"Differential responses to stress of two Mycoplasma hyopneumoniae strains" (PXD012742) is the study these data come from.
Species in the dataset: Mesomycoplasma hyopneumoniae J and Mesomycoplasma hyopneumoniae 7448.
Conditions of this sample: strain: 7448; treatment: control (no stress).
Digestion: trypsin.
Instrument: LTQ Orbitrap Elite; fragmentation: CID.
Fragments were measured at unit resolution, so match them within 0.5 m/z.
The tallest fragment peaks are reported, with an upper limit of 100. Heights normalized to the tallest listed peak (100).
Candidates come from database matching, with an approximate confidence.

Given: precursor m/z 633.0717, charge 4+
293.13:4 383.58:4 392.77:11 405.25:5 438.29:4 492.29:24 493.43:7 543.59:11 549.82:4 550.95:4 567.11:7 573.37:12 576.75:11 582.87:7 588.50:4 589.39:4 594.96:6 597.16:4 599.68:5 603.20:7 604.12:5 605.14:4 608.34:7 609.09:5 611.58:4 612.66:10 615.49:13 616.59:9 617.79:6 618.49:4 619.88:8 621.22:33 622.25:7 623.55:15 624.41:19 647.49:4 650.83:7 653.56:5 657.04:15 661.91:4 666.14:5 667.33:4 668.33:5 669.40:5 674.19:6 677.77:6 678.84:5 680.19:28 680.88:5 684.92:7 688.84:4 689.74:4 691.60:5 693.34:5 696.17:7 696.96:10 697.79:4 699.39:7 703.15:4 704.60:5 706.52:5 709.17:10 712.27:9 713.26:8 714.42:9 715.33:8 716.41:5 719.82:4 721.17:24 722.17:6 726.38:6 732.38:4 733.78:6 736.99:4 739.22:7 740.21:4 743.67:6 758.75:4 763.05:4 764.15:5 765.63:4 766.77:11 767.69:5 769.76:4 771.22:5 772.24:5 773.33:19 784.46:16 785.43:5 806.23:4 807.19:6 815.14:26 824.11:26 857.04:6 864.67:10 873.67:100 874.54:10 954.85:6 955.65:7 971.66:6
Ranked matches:
#1 IVGDVLGKYHPHGDASVYESMVR | 0.99
Elemental formula: C112H173N31O34S | Error: +3.8 ppm | Matched intensity: 37% | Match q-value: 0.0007 | Source protein: DNA topoisomerase (ATP-hydrolyzing) (gyrA, Q4A9F6) | Organism: Mesomycoplasma hyopneumoniae
Interpreted peaks: 392.77 y6++ | 405.25 y3+ | 492.29 y4+ | 493.43 y4+ isotope | 621.22 y5+ | 622.25 y5+ isotope | 680.19 b19+++ | 709.17 b20+++ | 773.33 y21+++ | 784.46 y6+ | 785.43 y6+ isotope | 815.14 b16-H2O++ | 824.11 b16++ | 864.67 b17-H2O++ | 873.67 b17++